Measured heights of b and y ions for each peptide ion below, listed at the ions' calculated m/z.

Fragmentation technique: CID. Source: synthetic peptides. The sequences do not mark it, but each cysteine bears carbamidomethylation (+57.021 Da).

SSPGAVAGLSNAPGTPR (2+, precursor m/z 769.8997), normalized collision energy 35
272.172; 0.10 <y2>,
373.219; 0.02 <y3>,
400.183; 0.01 <b5>,
430.241; 0.02 <y4>,
499.251; 0.05 <b6>,
527.294; 0.66 <y5>,
570.288; 0.06 <b7>,
598.331; 0.12 <y6>,
627.310; 0.03 <b8>,
682.868; 1.00 <y15++>,
712.374; 0.12 <y7>,
726.384; 0.01 <y16++>,
740.394; 0.12 <b9>,
799.406; 0.24 <y8>,
827.426; 0.05 <b10>,
912.490; 0.06 <y9>,
941.469; 0.05 <b11>,
969.511; 0.25 <y10>,
1012.506; 0.44 <b12>,
1040.548; 0.24 <y11>,
1109.559; 0.01 <b13>,
1139.617; 0.06 <y12>,
1166.580; 0.03 <b14>,
1267.675; 0.15 <y14>,
1364.728; 0.02 <y15>

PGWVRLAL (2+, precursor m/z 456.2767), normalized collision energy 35
132.102; 0.03 <y1>,
155.081; 0.13 <b2>,
203.139; 0.05 <y2>,
298.669; 0.18 <b5++>,
316.223; 0.02 <y3>,
341.161; 0.31 <b3>,
355.211; 0.16 <b6++>,
379.240; 0.10 <y6++>,
390.729; 1.00 <b7++>,
440.229; 0.14 <b4>,
472.324; 0.27 <y4>,
571.393; 0.51 <y5>,
596.330; 0.12 <b5>,
709.414; 0.08 <b6>,
757.472; 0.54 <y6>,
780.452; 0.16 <b7>,
814.493; 0.50 <y7>

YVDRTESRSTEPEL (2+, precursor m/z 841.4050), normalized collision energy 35
358.197; 0.14 <y3>,
504.249; 0.04 <b8++>,
524.251; 0.02 <y9++>,
534.267; 0.06 <b4>,
547.765; 0.04 <b9++>,
598.289; 0.09 <b10++>,
635.315; 0.02 <b5>,
652.826; 0.63 <y11++>,
662.810; 1.00 <b11++>,
710.339; 0.02 <y12++>,
711.336; 0.05 <b12++>,
759.873; 0.01 <y13++>,
764.357; 0.31 <b6>,
775.858; 0.46 <b13++>,
918.453; 0.30 <y8>,
1007.490; 0.02 <b8>,
1047.495; 0.02 <y9>,
1148.543; 0.08 <y10>,
1324.613; 0.01 <b11>

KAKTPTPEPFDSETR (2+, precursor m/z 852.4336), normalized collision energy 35
276.167; 0.12 <y2>,
328.234; 0.10 <b3>,
429.282; 0.06 <b4>,
490.720; 0.01 <y8++>,
492.241; 0.38 <y4>,
526.335; 0.01 <b5>,
539.246; 0.06 <y9++>,
589.770; 0.02 <y10++>,
607.268; 0.03 <y5>,
627.382; 0.03 <b6>,
638.296; 0.02 <y11++>,
650.333; 0.02 <b12++>,
688.820; 0.04 <y12++>,
724.435; 0.02 <b7>,
752.868; 0.19 <y13++>,
754.337; 0.04 <y6>,
765.378; 0.01 <b14++>,
788.386; 0.48 <y14++>,
1077.485; 0.31 <y9>,
1178.532; 0.03 <y10>,
1212.626; 0.26 <b11>,
1275.585; 1.00 <y11>,
1376.633; 0.19 <y12>,
1428.701; 0.08 <b13>,
1529.748; 0.03 <b14>

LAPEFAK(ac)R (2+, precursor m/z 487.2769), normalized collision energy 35
185.128; 0.01 <b2>,
395.216; 1.00 <y6++>,
563.330; 0.01 <y4>,
789.425; 0.07 <y6>

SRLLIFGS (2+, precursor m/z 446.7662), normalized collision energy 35
163.071; 0.16 <y2>,
244.140; 0.06 <b2>,
292.200; 0.29 <b5++>,
310.140; 0.65 <y3>,
357.224; 0.06 <b3>,
365.734; 0.03 <b6++>,
394.245; 0.35 <b7++>,
403.250; 0.03 <y7++>,
423.224; 0.32 <y4>,
470.309; 0.29 <b4>,
583.393; 1.00 <b5>,
649.392; 0.06 <y6>,
730.461; 0.58 <b6>,
787.482; 0.23 <b7>